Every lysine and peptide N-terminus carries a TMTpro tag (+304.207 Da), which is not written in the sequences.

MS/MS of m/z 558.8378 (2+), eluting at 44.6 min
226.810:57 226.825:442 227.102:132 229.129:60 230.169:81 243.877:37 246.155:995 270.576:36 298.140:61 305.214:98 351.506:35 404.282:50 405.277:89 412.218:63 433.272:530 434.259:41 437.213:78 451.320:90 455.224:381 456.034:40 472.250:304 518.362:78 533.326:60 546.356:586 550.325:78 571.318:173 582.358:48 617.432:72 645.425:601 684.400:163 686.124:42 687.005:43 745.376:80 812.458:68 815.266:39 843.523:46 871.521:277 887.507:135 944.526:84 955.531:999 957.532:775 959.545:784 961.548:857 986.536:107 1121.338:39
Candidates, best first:
  QIVPEAR, 0.85
Monoisotopic mass: 1115.6623 Da; Error: -1.2 ppm; Intensity explained: 48%; Protein match: Transcription-repair-coupling factor (mfd, Q6MGN1); Location: 865-871; Observed mass: 1115.661 Da; Stretches of unproven order: P4-E5, A6-R7
Explained peaks: 227.10: PE internal | 229.13: y2-NH3 | 246.16: y2 | 298.14: PEA internal | 305.21: whole tag | 405.28: a1 | 433.27: b1 | 455.22: y4-NH3 | 472.25: y4 | 518.36: a2 | 546.36: b2 | 550.33: prec-NH3 2+ | 571.32: y5 | 617.43: a3 | 645.43: b3 | 684.40: y6 | 843.52: a5 | 871.52: b5

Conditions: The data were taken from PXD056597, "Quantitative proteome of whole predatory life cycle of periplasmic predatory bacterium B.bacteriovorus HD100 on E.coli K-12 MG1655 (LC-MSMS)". Sample from Bdellovibrio bacteriovorus HD100. Recorded for this sample: strain: HD100 and K-12 MG1655; material: cell pellet; genotype: wild type; medium: Ca/HEPES buffer. The proteins were cleaved with trypsin. The experiment used Orbitrap Fusion Lumos as its mass spectrometer.